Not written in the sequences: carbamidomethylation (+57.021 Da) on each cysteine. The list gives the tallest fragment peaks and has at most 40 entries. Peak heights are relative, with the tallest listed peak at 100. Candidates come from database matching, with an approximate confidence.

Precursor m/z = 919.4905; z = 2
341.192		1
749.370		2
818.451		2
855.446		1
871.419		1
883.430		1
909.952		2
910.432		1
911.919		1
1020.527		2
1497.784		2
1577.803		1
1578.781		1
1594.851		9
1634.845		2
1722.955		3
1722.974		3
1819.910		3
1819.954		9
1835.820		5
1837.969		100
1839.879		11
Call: N[Deamidated]KPHLNIGTIGHVDHGK, 85%
Mass error: +3.8 ppm
Matched intensity: 75%
Backbone bonds with an ion: 6 of 16
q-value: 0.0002
Protein's organism: Chryseobacterium nematophagum
Observed mass: 1836.966 Da
Order not fixed by the main ion series: P3-I7, G8-I10, G11-D14, G16-K17
Fragment matches:
341.192		1 (y3)
749.370		2 (y7)
818.451		2 (b7)
855.446		1 (n/a)
871.419		1 (n/a)
883.430		1 (n/a)
909.952		2 (n/a)
910.432		1 (n/a)
911.919		1 (n/a)
1020.527		2 (y10)
1497.784		2 (b14)
1577.803		1 (y15-NH3)
1578.781		1 (n/a)
1594.851		9 (y15)
1634.845		2 (b15)
1722.955		3 (y16)
1722.974		3 (n/a)
1819.910		3 (n/a)
1819.954		9 (n/a)
1835.820		5 (n/a)
1837.969		100 (p)
1839.879		11 (n/a)

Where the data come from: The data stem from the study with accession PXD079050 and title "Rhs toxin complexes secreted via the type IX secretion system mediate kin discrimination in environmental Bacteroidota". The sample under study is from Chryseobacterium nematophagum. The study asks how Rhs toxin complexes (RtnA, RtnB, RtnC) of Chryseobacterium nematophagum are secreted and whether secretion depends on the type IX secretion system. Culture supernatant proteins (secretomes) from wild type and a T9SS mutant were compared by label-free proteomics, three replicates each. Sample details: material: culture supernatant (secreted proteins); time: overnight culture; extract: TCA precipitation. Cleaved with trypsin. MS instrument: timsTOF HT.